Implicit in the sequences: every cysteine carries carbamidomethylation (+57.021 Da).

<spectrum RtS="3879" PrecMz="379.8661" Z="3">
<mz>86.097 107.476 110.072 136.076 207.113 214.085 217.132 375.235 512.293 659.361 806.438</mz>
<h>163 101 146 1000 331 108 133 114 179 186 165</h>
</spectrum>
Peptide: YAPFFHSLR
Probability correct: 0.99
Runners-up: none
Error: -0.2 ppm
Share of listed intensity explained: 87%
Order not shown by the fragments: Y1-P3, S7-R9
Ions assigned:
m/z 86.097: L/I immonium
m/z 110.072: H immonium
m/z 136.076: Y immonium
m/z 207.113: a_2
m/z 375.235: y_3
m/z 512.293: y_4
m/z 659.361: y_5
m/z 806.438: y_6

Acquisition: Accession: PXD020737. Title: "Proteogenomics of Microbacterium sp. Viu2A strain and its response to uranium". Organism(s): Microbacterium sp. Recorded for this sample: strain: Viu2A. Protease used: trypsin. Instrument used: Q Exactive HF.